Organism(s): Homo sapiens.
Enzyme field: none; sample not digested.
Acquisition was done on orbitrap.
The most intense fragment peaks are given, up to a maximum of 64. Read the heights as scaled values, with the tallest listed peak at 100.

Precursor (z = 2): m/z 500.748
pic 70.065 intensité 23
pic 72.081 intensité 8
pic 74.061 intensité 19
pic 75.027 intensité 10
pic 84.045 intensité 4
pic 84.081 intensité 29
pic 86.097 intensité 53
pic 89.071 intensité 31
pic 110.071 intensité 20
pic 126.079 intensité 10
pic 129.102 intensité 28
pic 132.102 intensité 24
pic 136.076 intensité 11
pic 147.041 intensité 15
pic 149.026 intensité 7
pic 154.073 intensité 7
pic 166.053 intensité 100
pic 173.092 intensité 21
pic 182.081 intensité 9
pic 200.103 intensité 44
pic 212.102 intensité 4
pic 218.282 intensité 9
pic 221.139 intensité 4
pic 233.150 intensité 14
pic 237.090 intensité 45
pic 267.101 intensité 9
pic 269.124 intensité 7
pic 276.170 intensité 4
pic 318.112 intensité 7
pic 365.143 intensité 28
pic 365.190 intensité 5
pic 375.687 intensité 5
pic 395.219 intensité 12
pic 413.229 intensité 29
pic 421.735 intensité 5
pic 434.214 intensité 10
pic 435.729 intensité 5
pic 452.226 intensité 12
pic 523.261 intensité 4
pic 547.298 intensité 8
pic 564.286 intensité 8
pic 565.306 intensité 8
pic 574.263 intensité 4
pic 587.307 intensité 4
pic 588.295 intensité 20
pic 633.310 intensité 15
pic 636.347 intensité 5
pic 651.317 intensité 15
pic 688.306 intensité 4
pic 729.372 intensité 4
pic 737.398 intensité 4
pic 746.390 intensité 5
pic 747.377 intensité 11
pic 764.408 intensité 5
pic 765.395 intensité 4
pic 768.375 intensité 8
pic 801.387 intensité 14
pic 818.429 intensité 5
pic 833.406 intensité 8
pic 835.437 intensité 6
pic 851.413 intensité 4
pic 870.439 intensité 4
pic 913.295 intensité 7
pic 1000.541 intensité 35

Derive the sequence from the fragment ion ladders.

The precursor sits at m/z 500.748 with charge 2+, so the neutral mass is 999.481 Da.

Stepping through the y ions from the C-terminus, beginning from water plus a proton (19.018):
y1 166.053: +147.035 = M(+15.99)
y2 237.090: +71.037 = A
y 574.263: +337.173 = unidentified residues
y 688.306: +114.043 = N
y 801.387: +113.081 = L/I
Gap from the last y ion to MH+: 199.10 = possibly A + Q

Reading from the N-terminal end, the b series starts at a proton (1.007):
b2 200.103: +199.096 = possibly A + Q
b 564.286: +364.183 = unidentified residues
b 651.317: +87.031 = S
b 764.408: +113.091 = L/I
b 835.437: +71.029 = A
Gap between the last b ion and the whole peptide (MH+, less water): 147.04 = M(+15.99)

Across the two ladders, b 564.286 to the complement of y 574.263: 137.05 = H

These steps get as far as (199.096 Da)LNHSLAM[Oxidation], leaving the gaps open. I and L are not distinguished.

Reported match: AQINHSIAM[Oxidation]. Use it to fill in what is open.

199.096 = AQ (calculated 199.096)
Peptide mass: 999.481 Da (calculated).

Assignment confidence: very high
Peak labels:
166.053	y1
86.097	imm(L/I)
237.090	y2
200.103	b2
173.092	y2-CH4SO
110.071	imm(H)
633.310	b6-H2O
651.317	b6
801.387	y7
452.226	internal INHS
747.377	b7-NH3
564.286	b5
835.437	b8
746.390	b7-H2O
764.408	b7
365.190	internal INH
688.306	y6
574.263	y5
84.045	imm(Q-NH3)